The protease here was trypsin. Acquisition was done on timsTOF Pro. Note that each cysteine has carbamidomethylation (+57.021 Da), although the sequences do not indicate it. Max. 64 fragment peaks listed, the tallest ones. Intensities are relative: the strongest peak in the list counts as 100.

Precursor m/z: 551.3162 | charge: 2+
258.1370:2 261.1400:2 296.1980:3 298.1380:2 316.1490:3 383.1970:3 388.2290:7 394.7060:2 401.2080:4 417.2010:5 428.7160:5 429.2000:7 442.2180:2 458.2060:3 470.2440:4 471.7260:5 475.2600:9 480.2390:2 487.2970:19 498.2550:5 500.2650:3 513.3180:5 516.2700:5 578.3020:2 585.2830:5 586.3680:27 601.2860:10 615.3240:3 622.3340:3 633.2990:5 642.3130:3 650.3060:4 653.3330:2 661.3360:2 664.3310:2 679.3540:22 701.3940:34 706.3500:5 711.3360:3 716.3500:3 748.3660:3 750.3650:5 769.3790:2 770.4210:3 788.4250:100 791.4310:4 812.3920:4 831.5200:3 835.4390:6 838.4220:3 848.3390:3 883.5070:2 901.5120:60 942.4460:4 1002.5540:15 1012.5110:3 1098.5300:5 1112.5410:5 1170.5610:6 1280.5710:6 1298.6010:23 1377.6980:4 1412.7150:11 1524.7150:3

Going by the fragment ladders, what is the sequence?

For precursor m/z 551.3162 and charge 2+: neutral mass 1100.618 Da.

For the y series, read from the C-terminus and start from water plus a proton (19.018):
y 388.2290: +369.2112 = a stretch of undetermined residues
y 487.2970: +99.0680 = V
y 586.3680: +99.0710 = V
y 701.3940: +115.0260 = D
y 788.4250: +87.0310 = S
y 901.5120: +113.0870 = L/I
y 1002.5540: +101.0420 = T
Delta mass, final y ion to intact peptide (MH+): 99.07 = V

The b ions, taken from the N-terminus, build up from a proton (1.007):
b 516.2700: +515.2627 = a stretch of undetermined residues
b 615.3240: +99.0540 = V

Partial sequence: VTLSDVV(369.2112 Da). Each L may be isoleucine.

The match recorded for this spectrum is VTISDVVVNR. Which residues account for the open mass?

- VNR: calculated 369.212, observed 369.2112
The peptide's calculated mass is 1100.619 Da.

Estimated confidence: firm, 99%
Peak identities: y7 at 788.4250 | y8 at 901.5120 | y6 at 701.3940 | y5 at 586.3680 | y4 at 487.2970 | y9 at 1002.5540 | y3 at 388.2290 | b5 at 516.2700 | b5-H2O at 498.2550 | y7-H2O at 770.4210 | b6 at 615.3240 | int. ISD at 316.1490 | b3-H2O at 296.1980 | y8-H2O at 883.5070 | int. ISD-H2O at 298.1380
Another precursor seems to contribute: QLKDFGQGVGFGTAAR (3+), giving y5 at 475.2600 | y6 at 622.3340 | y7 at 679.3540 | y9 at 835.4390